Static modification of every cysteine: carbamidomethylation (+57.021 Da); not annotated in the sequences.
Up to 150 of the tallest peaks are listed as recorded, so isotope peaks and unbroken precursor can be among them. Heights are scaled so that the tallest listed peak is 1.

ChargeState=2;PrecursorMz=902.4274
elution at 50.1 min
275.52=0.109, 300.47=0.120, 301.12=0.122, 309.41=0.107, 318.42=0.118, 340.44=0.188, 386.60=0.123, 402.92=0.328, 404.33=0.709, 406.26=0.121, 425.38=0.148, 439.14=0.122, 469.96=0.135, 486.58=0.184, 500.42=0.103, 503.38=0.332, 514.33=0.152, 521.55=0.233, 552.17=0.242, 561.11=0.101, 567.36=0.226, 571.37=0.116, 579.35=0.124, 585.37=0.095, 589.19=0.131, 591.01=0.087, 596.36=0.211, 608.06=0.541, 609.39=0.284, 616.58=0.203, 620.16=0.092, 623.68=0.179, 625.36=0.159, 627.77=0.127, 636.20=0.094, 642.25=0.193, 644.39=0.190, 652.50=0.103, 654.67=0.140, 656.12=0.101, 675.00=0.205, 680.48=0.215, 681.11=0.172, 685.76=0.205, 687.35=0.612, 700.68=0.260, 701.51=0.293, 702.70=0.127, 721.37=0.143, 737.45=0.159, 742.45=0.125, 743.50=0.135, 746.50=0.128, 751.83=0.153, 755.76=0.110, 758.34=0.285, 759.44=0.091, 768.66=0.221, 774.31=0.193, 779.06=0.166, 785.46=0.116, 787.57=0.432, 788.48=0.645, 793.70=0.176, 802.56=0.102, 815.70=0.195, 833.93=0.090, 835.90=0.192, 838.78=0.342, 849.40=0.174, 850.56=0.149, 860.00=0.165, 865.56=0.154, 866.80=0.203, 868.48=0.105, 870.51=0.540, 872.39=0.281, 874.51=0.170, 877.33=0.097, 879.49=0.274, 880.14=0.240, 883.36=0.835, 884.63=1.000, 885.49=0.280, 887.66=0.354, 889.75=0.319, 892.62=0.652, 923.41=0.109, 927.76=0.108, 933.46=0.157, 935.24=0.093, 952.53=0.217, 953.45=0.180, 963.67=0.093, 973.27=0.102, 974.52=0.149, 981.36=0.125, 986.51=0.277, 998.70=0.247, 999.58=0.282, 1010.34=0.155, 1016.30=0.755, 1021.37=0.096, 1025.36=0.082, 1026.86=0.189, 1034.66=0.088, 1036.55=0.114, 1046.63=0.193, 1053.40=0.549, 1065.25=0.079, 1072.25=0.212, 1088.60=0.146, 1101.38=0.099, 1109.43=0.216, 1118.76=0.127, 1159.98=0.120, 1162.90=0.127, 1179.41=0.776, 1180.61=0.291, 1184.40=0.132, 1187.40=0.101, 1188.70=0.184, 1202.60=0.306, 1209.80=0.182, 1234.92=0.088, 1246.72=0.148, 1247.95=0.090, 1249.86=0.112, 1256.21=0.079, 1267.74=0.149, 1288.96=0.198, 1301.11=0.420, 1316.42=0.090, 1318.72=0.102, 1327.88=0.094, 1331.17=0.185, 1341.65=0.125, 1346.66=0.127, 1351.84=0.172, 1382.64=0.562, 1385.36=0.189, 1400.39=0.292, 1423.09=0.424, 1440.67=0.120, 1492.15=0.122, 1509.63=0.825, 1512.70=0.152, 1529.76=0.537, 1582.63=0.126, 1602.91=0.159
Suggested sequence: FM(ox)SNEYDLTALVEAGK
Estimated confidence: very high
Theoretical neutral mass: 1802.8397 Da
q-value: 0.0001
Fragment ions:
1509.63,y14
1179.41,y11
1016.30,b8 or y10
404.33,y4
788.48,y8
687.35,y7
1382.64,b12-18
608.06,b5-17
1529.76,b13
503.38,y5
1180.61,y11 iso1
625.36,b5
1582.63,b14-18

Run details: Sample organism: Verticillium longisporum. Recorded for this sample: strain: Vl43; material: culture supernatant (exoproteome); medium: simulated xylem medium; time: 4 days in test medium after 4 days pre-culture. Proteins were digested with trypsin. The spectra come from LTQ Orbitrap Velos, and fragmentation was by CID. The fragment scans are low resolution (about ±0.5 m/z).